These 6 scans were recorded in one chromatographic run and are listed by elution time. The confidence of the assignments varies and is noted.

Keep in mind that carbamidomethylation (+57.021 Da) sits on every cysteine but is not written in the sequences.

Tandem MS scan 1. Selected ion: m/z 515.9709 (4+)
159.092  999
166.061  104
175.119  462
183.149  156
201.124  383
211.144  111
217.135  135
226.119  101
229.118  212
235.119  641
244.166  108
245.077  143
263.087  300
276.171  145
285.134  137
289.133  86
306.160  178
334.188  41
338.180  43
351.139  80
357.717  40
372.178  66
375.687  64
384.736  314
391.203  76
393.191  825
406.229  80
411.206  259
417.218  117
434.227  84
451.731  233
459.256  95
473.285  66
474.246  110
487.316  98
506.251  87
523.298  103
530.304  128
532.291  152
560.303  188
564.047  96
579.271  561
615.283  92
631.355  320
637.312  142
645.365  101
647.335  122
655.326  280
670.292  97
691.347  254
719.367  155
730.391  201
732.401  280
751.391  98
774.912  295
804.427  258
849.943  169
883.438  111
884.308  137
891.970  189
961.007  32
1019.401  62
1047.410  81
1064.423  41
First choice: FKDSTAGEHGEYCWSMR [good, 90%]
Backbone bonds with an ion: 6 of 16; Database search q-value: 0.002; Source protein: Secreted protein (LOC123726114, A0ABM3CPU3); Protein positions: 73-89; Species: Salmo salar; Residues the ladder does not order: F1-K2, S4-T5, A6-W14
Identified fragments: 159.092 imm W; 393.191 y3; 579.271 b5; 175.119 y1; 306.160 y2; 276.171 b2; 289.133 y2-NH3; 391.203 b3

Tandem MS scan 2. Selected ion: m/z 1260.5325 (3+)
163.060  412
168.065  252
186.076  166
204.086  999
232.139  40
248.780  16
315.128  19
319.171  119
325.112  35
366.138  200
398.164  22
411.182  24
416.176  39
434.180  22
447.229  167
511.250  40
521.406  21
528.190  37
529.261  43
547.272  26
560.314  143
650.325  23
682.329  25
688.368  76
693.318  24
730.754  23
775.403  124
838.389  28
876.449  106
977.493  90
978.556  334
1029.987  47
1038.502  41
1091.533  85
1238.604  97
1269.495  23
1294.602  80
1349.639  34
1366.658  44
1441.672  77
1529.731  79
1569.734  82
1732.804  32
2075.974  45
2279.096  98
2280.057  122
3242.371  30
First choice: none found

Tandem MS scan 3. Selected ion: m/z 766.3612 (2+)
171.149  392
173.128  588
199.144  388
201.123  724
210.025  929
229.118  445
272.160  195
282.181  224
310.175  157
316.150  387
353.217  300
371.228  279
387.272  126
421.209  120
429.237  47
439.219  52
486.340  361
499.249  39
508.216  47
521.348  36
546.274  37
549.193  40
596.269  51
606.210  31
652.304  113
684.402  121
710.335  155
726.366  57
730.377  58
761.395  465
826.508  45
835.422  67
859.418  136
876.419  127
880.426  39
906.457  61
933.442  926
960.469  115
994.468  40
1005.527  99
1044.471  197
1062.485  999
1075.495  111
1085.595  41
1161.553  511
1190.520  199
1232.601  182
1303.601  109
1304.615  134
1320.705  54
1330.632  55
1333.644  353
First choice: no peptide assigned

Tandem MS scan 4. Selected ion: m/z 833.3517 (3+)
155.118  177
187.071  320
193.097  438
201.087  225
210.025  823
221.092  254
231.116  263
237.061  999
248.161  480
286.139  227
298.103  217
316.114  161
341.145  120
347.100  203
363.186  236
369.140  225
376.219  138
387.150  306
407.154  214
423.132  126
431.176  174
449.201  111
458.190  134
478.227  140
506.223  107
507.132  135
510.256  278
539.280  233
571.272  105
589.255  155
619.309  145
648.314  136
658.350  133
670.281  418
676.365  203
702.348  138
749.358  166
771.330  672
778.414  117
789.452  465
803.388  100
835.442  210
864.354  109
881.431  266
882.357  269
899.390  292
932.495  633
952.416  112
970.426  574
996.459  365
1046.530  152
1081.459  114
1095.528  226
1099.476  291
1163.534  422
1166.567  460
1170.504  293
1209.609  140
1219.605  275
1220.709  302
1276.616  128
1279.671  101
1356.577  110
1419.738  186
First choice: no reliable match

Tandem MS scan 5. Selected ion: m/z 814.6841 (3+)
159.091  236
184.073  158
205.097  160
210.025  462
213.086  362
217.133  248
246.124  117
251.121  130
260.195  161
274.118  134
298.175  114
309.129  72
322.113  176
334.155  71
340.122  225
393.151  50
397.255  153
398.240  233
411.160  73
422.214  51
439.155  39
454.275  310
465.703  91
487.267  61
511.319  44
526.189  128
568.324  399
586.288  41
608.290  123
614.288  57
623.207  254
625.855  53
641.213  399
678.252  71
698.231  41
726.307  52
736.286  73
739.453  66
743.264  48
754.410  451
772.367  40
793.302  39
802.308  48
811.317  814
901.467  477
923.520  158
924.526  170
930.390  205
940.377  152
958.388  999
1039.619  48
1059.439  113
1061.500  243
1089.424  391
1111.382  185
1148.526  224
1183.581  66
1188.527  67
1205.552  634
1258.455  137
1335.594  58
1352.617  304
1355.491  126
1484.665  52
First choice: none found

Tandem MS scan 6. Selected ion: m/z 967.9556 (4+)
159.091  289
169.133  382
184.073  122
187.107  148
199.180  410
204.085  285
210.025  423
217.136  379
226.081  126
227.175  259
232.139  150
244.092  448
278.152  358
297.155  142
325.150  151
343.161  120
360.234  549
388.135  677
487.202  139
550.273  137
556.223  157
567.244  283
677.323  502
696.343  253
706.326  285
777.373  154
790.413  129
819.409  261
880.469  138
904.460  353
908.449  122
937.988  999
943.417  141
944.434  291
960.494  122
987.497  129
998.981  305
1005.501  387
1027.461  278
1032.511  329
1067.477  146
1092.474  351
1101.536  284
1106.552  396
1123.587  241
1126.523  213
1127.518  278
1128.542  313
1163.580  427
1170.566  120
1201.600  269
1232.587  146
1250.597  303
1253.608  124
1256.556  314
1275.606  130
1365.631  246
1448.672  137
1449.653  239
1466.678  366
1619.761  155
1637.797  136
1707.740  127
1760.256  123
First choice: unassigned

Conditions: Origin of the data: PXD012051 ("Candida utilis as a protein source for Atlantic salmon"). Species of origin: Salmo salar. Sample details: material: blood plasma. Digestion protease: trypsin. The measurements were made on Q Exactive.